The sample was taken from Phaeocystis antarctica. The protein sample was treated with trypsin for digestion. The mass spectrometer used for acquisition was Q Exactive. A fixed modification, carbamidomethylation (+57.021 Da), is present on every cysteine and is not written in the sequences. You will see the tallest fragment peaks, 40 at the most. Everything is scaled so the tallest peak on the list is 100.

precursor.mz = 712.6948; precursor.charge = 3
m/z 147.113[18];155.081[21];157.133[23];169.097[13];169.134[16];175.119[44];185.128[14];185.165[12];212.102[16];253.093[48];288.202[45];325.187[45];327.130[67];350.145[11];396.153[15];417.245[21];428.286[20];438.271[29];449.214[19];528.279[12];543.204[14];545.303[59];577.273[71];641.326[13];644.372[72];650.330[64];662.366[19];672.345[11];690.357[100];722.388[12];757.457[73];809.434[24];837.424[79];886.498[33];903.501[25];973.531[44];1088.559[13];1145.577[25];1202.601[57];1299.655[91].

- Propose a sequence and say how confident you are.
    DHPVQLFPGGDSELVQELR - 0.99

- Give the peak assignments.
  internal-PG 155.081
y_1+ 175.119
internal-PGG 212.102
b_2+ 253.093
y_2+ 288.202
internal-PVQ 325.187
internal-PGGD 327.130
b_3+ 350.145
y_3+ 417.245
internal-PVQL 438.271
b_4+ 449.214
y_4-NH3+ 528.279
internal-PGGDSE 543.204
y_4+ 545.303
b_5+ 577.273
y_12-H2O++ 641.326
y_5+ 644.372
y_12++ 650.330
a_6+ 662.366
b_6-H2O+ 672.345
b_6+ 690.357
y_6+ 757.457
a_7+ 809.434
b_7+ 837.424
y_7+ 886.498
y_8+ 973.531
y_9+ 1088.559
y_10+ 1145.577
y_11+ 1202.601
y_12+ 1299.655

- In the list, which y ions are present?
  y1, y2, y3, y4, y5, y6, y7, y8, y9, y10, y11 and y12.

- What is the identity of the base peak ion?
  For m/z 690.357, the assignment is b_6+: the first 6 residues (DHPVQL), charge 1+.

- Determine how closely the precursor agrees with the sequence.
  The theoretical value, m/z 712.6955, yields a relative error of -1.0 ppm.